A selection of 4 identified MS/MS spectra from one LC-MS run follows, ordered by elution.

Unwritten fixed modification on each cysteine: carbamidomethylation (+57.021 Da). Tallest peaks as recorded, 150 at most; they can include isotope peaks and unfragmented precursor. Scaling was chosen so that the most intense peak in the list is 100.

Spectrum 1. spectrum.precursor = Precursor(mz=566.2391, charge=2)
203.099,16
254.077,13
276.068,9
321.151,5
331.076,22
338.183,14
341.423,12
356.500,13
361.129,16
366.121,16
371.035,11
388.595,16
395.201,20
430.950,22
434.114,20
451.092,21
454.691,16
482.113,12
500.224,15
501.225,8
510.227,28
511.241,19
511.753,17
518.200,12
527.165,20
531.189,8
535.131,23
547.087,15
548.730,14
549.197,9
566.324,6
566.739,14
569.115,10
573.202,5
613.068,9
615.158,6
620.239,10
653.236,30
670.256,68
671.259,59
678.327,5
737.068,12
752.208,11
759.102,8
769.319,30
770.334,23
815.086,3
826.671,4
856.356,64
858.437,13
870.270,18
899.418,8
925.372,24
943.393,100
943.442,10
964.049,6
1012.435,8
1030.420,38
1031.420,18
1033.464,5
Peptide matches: {"TSSSVCDGYR": "99%"}
Mass error: -2.3 ppm | Order not shown by the fragments: Y9-R10
Identified fragments:
y2 338.183
y3 395.201
y4 510.227
y5 670.256
y6 769.319
y7 856.356
y8 943.393
y9 1030.420
y2-17 321.151
y5-17 653.236
y8-18 925.372
y5 iso1 671.259
y9 iso1 1031.420

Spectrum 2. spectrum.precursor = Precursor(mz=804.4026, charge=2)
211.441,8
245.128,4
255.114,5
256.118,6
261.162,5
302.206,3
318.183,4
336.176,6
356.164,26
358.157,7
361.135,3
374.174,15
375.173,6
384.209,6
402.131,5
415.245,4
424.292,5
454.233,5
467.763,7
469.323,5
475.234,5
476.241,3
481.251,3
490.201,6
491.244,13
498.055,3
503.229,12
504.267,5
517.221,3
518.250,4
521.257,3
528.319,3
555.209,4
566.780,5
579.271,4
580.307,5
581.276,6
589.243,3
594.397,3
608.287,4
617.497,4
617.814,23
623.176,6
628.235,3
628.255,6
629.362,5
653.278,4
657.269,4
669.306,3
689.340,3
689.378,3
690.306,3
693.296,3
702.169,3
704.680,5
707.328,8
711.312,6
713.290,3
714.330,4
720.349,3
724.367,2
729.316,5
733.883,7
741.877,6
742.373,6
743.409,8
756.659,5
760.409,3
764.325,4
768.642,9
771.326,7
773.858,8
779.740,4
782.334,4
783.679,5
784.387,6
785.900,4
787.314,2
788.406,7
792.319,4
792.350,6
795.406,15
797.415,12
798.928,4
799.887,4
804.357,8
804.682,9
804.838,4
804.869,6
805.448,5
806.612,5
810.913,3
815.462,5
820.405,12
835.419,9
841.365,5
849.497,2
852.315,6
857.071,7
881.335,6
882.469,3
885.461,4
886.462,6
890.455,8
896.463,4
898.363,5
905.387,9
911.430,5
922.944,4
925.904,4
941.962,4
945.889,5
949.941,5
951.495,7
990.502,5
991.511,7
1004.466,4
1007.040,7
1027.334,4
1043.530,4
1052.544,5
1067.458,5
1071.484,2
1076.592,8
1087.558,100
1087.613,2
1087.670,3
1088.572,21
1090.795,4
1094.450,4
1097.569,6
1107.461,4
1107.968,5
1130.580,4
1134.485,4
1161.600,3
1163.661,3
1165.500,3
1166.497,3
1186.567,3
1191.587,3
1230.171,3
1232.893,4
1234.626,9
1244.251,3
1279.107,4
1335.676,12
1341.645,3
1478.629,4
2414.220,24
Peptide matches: {"[Acetyl]-MVTFPAVIESGSEAK": "99%"}
Mass error: -0.4 ppm | Order not shown by the fragments: M1-V2, E9-S10, G11-K15
Identified fragments:
y5 491.244
y7 707.328
y8 820.405
y10 990.502
y11 1087.558
y12 1234.626
y12^2+ 617.814
y13 1335.676
b3 374.174
b6 689.340
b7 788.406
b2-18 255.114
b3-18 356.164
b4-18 503.229
a2 245.128
a7 760.409
precursor-18^2+ 795.406
int. ESGS 361.135

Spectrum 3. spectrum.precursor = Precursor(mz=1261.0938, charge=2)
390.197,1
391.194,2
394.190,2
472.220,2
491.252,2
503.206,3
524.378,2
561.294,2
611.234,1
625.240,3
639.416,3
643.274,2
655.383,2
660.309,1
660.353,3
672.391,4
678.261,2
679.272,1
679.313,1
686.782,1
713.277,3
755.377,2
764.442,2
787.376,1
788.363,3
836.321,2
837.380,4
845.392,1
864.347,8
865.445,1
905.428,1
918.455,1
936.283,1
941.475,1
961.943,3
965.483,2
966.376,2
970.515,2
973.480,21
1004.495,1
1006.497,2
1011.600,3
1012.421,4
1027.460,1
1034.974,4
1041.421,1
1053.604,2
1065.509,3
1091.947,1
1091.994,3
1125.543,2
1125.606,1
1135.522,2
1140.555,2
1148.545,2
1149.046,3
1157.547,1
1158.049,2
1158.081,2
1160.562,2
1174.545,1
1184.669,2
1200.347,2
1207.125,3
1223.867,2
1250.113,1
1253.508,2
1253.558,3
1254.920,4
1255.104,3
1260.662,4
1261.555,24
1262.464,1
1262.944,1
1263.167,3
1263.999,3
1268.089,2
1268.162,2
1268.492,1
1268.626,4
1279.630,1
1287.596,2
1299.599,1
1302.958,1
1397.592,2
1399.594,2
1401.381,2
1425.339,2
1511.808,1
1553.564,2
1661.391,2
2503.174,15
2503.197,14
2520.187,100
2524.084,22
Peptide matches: {"LIIALDDNNAASGELFWDDGESR": "90%"}
Mass error: -1.5 ppm | Order not shown by the fragments: L1-L5, D7-A11, S12-G13, E14-F16, D18-G20, E21-R23
Identified fragments:
y3 391.194
y6 678.261
y7 864.347
y10 1253.558
y12 1397.592
b5 524.378
b6 639.416
b13 1268.626
b9-17 965.483

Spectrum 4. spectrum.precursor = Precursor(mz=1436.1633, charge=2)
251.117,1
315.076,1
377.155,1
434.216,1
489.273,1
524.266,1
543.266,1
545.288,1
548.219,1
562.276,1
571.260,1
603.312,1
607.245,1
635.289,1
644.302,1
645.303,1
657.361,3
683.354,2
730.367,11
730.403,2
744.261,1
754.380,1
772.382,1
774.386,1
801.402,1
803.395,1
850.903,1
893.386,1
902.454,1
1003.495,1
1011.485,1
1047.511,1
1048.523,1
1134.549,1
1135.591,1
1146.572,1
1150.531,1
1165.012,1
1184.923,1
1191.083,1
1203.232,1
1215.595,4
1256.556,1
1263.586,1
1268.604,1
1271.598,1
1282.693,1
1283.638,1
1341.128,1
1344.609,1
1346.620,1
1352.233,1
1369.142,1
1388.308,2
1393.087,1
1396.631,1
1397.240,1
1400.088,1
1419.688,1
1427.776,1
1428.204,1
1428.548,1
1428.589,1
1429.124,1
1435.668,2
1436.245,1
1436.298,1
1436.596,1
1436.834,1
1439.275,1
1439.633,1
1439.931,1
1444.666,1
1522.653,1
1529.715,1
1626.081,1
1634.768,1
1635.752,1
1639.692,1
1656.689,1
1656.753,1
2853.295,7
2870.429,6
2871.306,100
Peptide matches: {"MAEIVLDFQSFDMEPDTTAPAGAVCR": "90%"}
Mass error: +6.8 ppm | Order not shown by the fragments: M1-L6, F8-Q9, F11-D12, P15-D16, P20-A21, G22-A23, V24-R26
Identified fragments:
y3 434.216
y5 562.276
y7 730.367
y8 801.402
y9 902.454
y10 1003.495
y12 1215.595
y13 1344.609
b6 657.361
b7 772.382
b9 1047.511
b10 1134.549
b12 1396.631
b14 1656.753
b7-18 754.380
b11-18 1263.586
b14-17 1639.692
precursor 2871.306
b9 iso1 1048.523

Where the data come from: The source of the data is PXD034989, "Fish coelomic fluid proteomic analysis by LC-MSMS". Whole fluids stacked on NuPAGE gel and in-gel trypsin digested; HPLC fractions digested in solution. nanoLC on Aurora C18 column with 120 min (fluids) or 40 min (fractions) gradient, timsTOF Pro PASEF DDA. The protein sample was treated with trypsin for digestion. Spectra from timsTOF Pro.